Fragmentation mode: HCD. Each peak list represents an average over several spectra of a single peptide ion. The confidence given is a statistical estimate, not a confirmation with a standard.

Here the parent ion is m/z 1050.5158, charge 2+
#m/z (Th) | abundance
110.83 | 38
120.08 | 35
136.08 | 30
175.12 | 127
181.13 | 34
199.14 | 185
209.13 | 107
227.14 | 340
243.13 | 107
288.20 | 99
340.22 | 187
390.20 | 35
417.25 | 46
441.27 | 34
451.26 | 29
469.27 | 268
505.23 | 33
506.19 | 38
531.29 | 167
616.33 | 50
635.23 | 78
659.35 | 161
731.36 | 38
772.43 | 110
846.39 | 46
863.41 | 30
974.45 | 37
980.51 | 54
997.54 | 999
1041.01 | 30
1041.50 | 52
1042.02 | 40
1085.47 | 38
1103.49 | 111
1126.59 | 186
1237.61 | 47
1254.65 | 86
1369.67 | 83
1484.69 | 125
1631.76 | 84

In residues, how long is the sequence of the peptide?
Its length is 17 residues.

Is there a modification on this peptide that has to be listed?
Yes, acetylation on the N-terminus.

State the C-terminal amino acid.
Arginine (R)

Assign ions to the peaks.
y1 +R at 175.12, y2 +I at 288.20, y3 +E at 417.25, y4 +N at 531.29, y5 +Q at 659.35, y6 +L at 772.43, y8 +PQ at 997.54, y9 +E at 1126.59, y10 +Q at 1254.65, y11 +D at 1369.67, y12 +D at 1484.69, y13 +F at 1631.76, b2 +[Acetyl]-AL at 227.14, b3 +L at 340.22, b4 +E at 469.27, b5 +F at 616.33, b6 +D at 731.36, b7 +D at 846.39, b8 +Q at 974.45, b9 +E at 1103.49, y8-NH3 at 980.51, y10-NH3 at 1237.61, b2-H2O at 209.13, b4-H2O at 451.26, b9-H2O at 1085.47, a2 at 199.14, a4 at 441.27, int LE at 243.13, int LEF at 390.20, int LEFD at 505.23, int FDDQ at 506.19, imm(F) at 120.08

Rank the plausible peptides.
[Acetyl]-ALLEFDDQEPQLQNEIR
How sure: confident, 99%

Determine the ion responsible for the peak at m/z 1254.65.
m/z 1254.65, ion y10, the last 10 residues (QEPQLQNEIR), charge 1+.

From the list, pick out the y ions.
y1, y2, y3, y4, y5, y6, y8, y9, y10, y11, y12 and y13.